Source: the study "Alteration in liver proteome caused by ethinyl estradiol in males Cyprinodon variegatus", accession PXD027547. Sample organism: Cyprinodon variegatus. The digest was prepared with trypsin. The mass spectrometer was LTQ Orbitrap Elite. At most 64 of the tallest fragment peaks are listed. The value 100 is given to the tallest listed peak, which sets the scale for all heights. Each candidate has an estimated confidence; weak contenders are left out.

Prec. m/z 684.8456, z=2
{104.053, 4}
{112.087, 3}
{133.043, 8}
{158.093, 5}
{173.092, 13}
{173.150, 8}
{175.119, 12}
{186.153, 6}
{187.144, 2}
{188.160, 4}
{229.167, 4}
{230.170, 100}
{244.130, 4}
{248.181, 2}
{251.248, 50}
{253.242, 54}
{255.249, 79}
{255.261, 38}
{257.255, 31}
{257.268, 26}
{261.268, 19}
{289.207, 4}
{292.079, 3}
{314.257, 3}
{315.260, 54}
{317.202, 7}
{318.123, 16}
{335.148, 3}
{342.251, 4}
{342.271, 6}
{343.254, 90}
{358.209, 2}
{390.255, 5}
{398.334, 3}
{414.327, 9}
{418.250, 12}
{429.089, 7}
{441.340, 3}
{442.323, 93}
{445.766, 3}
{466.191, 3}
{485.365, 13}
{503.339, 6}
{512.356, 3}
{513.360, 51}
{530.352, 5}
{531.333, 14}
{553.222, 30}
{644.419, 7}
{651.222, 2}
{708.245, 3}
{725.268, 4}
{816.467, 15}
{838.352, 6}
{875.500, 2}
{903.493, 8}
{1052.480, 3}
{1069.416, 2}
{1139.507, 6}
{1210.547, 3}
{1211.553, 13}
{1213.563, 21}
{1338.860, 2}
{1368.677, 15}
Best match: [TMT6plex]-STIIGDSMC[Carbamidomethyl]R
Confidence in the match: 99%
Modified residues: a TMT 6/10/11-plex tag on the N-terminus and carbamidomethylation on C9
Monoisotopic mass: 1367.6740 Da
Error: +1.9 ppm
Cleavages seen: 8 of 9
Species: Cyprinodon variegatus
Ion assignments:
- y1, 175.12
- y2, 335.15
- y3, 466.19
- y4, 553.22
- y6, 725.27
- y7, 838.35
- y9, 1052.48
- b1, 317.20
- b2, 418.25
- b3, 531.33
- b4, 644.42
- b6, 816.47
- b7, 903.49
- y1-NH3, 158.09
- y2-NH3, 318.12
- y5-NH3, 651.22
- y6-NH3, 708.25
- a1, 289.21
- a2, 390.26
- a3, 503.34
- a7, 875.50
- p, 1368.68
- M immonium, 104.05
- R-NH3 immonium, 112.09
- C(cam) immonium, 133.04
- intact tag, 230.17